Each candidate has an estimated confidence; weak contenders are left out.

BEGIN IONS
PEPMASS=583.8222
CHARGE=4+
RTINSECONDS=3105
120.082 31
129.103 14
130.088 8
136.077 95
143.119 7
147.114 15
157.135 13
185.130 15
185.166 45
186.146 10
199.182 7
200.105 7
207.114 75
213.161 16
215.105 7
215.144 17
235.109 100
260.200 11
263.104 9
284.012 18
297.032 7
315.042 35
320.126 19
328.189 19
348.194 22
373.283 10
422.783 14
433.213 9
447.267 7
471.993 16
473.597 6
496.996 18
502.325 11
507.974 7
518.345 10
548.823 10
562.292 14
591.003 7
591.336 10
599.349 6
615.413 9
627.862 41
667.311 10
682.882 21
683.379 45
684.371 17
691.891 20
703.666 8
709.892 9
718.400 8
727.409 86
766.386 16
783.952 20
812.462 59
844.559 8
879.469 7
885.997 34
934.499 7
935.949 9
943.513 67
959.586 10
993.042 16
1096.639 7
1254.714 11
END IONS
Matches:
1) YALVDFGLAQGTHDTKIELLK - 0.99
Mods: none; Elemental formula: C107H170N26O32; Theoretical neutral mass: 2331.2474 Da; Backbone bonds with an ion: 18 of 20; Species: Homo sapiens
Annotated peaks:
147.114  y1
260.200  y2
373.283  y3
502.325  y4
615.413  y5
844.559  y7
422.783  y7^2+
959.586  y8
1096.639  y9
548.823  y9^2+
599.349  y10^2+
1254.714  y11
627.862  y11^2+
691.891  y12^2+
727.409  y13^2+
783.952  y14^2+
812.462  y15^2+
885.997  y16^2+
591.003  y16^3+
943.513  y17^2+
993.042  y18^2+
235.109  b2
348.194  b3
447.267  b4
562.292  b5
766.386  b7
879.469  b8
129.103  y1-H2O
130.088  y1-NH3
682.882  y12-H2O^2+
683.379  y12-NH3^2+
718.400  y13-H2O^2+
934.499  y17-H2O^2+
207.114  a2
157.135  int AL-CO
185.130  int AL
185.166  int LV-CO
200.105  int AQ
213.161  int LV
215.105  int VD
263.104  int DF
320.126  int DFG
328.189  int LVD
433.213  int DFGL
120.082  immonium F
136.077  immonium Y
591.336  y16^3+ isotope

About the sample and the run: Material from Homo sapiens was analysed. For digestion, trypsin was used. Fragmented using HCD.